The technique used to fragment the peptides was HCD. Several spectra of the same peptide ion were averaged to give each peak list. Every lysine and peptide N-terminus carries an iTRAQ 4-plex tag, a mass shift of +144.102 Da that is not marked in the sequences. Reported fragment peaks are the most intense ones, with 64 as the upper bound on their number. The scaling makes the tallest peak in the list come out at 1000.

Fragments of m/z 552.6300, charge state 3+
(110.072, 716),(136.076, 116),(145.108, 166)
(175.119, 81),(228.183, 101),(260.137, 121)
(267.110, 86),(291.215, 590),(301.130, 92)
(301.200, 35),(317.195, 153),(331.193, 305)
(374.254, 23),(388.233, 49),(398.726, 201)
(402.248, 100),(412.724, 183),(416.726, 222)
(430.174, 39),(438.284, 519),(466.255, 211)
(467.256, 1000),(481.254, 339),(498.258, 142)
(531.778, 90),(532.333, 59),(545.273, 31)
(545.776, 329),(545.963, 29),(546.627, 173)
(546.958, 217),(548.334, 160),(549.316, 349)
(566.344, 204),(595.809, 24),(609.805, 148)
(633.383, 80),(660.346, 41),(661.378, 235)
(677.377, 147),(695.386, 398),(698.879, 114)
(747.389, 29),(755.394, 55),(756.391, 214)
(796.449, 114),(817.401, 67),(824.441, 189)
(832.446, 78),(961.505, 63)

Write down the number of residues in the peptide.
The peptide has 9 residues.

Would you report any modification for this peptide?
Nope.

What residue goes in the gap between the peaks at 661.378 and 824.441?
The spacing comes out at 163.063. That corresponds to tyrosine (Y), residue mass 163.063.

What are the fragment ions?
110.072: immonium H
291.215: y1
438.284: y2
695.386: y4
549.316: y3-NH3
481.254: b5++
545.776: b6++
331.193: b3++
661.378: b3
416.726: y5++
546.958: prec-NH3+++
466.255: y8+++
566.344: y3
824.441: b4
412.724: b4++
546.627: prec-H2O+++
145.108: intact tag
548.334: y3-H2O
609.805: b7++
677.377: y4-H2O
498.258: y6++
260.137: b1
136.076: immonium Y
698.879: y8++
796.449: a4
402.248: int(KE)
301.130: int(YH)
267.110: int(HE)
633.383: a3
832.446: y5
961.505: b5
532.333: b2
430.174: int(EYH)
374.254: int(KE-CO)

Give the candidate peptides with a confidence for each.
DKEYHEQFK - secure, 99%